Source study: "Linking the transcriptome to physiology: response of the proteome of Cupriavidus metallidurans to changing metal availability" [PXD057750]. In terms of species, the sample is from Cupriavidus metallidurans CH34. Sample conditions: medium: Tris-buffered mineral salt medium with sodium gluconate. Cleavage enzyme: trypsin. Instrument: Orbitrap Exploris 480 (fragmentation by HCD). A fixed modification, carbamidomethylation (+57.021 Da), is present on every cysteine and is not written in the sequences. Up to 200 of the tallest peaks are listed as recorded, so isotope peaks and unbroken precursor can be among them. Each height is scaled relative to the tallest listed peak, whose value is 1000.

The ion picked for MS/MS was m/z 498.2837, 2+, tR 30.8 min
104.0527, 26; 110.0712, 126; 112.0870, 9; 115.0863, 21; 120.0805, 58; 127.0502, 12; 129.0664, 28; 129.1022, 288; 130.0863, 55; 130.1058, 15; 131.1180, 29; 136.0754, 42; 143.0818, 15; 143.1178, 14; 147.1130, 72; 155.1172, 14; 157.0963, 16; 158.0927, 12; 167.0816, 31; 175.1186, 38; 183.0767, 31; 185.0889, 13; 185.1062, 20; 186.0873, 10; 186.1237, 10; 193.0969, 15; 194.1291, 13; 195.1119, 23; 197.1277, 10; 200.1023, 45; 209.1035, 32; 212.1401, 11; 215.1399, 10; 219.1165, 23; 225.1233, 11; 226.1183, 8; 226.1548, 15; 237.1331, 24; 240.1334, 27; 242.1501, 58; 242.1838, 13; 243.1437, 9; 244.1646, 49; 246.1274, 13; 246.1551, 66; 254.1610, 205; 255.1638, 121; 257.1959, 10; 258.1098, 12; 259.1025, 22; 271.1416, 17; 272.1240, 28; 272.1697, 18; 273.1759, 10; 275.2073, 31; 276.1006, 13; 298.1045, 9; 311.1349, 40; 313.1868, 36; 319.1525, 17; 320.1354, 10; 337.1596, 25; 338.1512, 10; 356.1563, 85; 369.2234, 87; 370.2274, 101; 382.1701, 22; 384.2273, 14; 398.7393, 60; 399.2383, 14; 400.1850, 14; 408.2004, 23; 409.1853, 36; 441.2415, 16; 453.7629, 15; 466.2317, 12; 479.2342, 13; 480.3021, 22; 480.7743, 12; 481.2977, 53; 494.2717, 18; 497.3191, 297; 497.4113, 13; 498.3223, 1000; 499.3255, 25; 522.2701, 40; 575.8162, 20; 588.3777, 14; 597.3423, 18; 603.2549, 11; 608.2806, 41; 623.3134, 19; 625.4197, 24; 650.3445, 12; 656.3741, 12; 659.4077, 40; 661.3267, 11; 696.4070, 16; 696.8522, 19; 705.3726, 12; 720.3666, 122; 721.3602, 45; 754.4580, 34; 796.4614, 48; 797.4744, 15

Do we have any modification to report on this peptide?
None.

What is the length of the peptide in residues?
Length: 9 residues.

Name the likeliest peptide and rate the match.
AQHAAEIKK
Match confidence: 99%

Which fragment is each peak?
110.0712 imm H, 129.1022 y1-H2O, 130.0863 y1-NH3, 130.1058 y1-H2O 13C, 147.1130 y1, 183.0767 b2-NH3, 200.1023 b2, 257.1959 y2-H2O, 272.1240 AAE internal, 275.2073 y2, 319.1525 b3-H2O, 320.1354 b3-NH3, 337.1596 b3, 398.7393 y7^2, 399.2383 y7^2 13C, 408.2004 b4, 409.1853 HAAE internal, 453.7629 y8-H2O^2, 479.2342 b5, 499.3255 y4-H2O, 588.3777 y5, 608.2806 b6, 659.4077 y6, 721.3602 b7, 796.4614 y7

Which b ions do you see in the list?
b2, b3, b4, b5, b6 and b7.

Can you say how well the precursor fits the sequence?
The calculated m/z equals 498.2853; accordingly, the error equals -3.1 ppm.